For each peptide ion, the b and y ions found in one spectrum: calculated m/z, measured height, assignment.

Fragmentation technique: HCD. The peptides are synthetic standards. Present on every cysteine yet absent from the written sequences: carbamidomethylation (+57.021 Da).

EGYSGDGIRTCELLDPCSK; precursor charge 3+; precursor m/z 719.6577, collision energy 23
[147.113:2] "y1"
[187.071:6] "b2"
[234.145:2] "y2"
[350.135:9] "b3"
[360.173:3] "y6++"
[416.715:6] "y7++"
[437.167:5] "b4"
[491.228:47] "y4"
[518.738:2] "b10++"
[561.252:3] "y9++"
[606.255:28] "y5"
[611.776:2] "y10++"
[663.275:4] "b12++"
[689.826:44] "y11++"
[719.339:100] "y6"
[746.368:8] "y12++"
[774.879:40] "y13++"
[776.359:2] "b14++"
[779.321:2] "b8"
[832.393:35] "y14++"
[833.872:8] "b15++"
[860.903:77] "y15++"
[904.419:80] "y16++"
[961.466:9] "y8"
[985.951:11] "y17++"
[1014.462:4] "y18++"
[1121.497:3] "y9"
[1222.544:2] "y10"

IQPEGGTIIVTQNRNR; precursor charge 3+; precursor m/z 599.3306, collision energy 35
[175.119:3] "y1"
[242.150:12] "b2"
[289.162:1] "y2"
[500.786:2] "y8++"
[557.328:2] "y9++"
[607.852:1] "y10++"
[636.363:3] "y11++"
[664.873:28] "y12++"
[729.395:20] "y13++"
[777.921:100] "y14++"
[788.412:2] "y6"
[887.481:1] "y7"
[1000.565:1] "y8"

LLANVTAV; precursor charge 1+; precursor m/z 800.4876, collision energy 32
[189.123:11] "y2"
[227.175:100] "b2"
[290.171:20] "y3"
[298.213:57] "b3"
[389.239:4] "y4"
[412.255:94] "b4"
[511.324:78] "b5"
[612.372:24] "b6"
[683.409:14] "b7"